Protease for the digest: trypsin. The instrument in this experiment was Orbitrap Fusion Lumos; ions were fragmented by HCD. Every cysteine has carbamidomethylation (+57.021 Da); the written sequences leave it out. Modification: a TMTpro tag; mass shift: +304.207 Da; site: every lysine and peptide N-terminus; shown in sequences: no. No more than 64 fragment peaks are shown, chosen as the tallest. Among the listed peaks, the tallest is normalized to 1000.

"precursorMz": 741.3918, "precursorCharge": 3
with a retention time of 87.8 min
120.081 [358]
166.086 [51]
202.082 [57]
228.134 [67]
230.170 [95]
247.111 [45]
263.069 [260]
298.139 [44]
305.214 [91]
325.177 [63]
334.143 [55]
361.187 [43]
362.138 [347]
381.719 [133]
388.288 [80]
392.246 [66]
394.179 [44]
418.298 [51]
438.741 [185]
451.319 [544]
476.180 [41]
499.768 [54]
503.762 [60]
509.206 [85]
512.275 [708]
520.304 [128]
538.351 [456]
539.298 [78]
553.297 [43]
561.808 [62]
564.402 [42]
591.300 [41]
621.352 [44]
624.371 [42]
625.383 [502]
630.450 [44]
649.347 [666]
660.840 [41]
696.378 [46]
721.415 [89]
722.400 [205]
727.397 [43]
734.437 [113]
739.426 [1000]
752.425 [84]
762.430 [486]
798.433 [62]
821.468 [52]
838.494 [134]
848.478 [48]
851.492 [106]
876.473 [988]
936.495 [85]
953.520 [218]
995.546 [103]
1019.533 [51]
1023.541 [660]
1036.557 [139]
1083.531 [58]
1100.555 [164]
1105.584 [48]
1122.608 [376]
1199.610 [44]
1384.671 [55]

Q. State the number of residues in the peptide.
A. Peptide length = 14 residues.

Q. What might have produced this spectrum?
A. SQELNFVM[Oxidation]DVNSSK
Probability correct: 99%

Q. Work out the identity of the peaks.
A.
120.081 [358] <Imm-F>
166.086 [51] <?>
202.082 [57] <int(NS)>
228.134 [67] <int(LN)>
230.170 [95] <?>
247.111 [45] <int(VM[Oxidation])>
263.069 [260] <int(M[Oxidation]D)>
298.139 [44] <?>
305.214 [91] <whole tag>
325.177 [63] <?>
334.143 [55] <?>
361.187 [43] <int(NFV)>
362.138 [347] <int(VM[Oxidation]D)>
381.719 [133] <?>
388.288 [80] <?>
392.246 [66] <b1>
394.179 [44] <int(FVM[Oxidation])>
418.298 [51] <?>
438.741 [185] <?>
451.319 [544] <y1>
476.180 [41] <int(M[Oxidation]DVN)>
499.768 [54] <?>
503.762 [60] <?>
509.206 [85] <int(FVM[Oxidation]D)>
512.275 [708] <?>
520.304 [128] <b2>
538.351 [456] <y2>
539.298 [78] <?>
553.297 [43] <?>
561.808 [62] <?>
564.402 [42] <?>
591.300 [41] <?>
621.352 [44] <a3>
624.371 [42] <?>
625.383 [502] <y3>
630.450 [44] <?>
649.347 [666] <b3>
660.840 [41] <?>
696.378 [46] <?>
721.415 [89] <y4-H2O>
722.400 [205] <y4-NH3>
727.397 [43] <?>
734.437 [113] <a4>
739.426 [1000] <y4>
752.425 [84] <?>
762.430 [486] <b4>
798.433 [62] <?>
821.468 [52] <y5-NH3>
838.494 [134] <y5>
848.478 [48] <a5>
851.492 [106] <?>
876.473 [988] <b5>
936.495 [85] <y6-NH3>
953.520 [218] <y6>
995.546 [103] <a6>
1019.533 [51] <?>
1023.541 [660] <b6>
1036.557 [139] <y7-CH4SO>
1083.531 [58] <y7-NH3>
1100.555 [164] <y7>
1105.584 [48] <b7-NH3>
1122.608 [376] <b7>
1199.610 [44] <?>
1384.671 [55] <b9>

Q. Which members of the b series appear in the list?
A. b1, b2, b3, b4, b5, b6, b7 and b9.

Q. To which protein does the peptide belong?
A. Ankyrin repeat and KH domain-containing protein 1 (ANKHD1, Q8IWZ3), residues 1611 to 1624.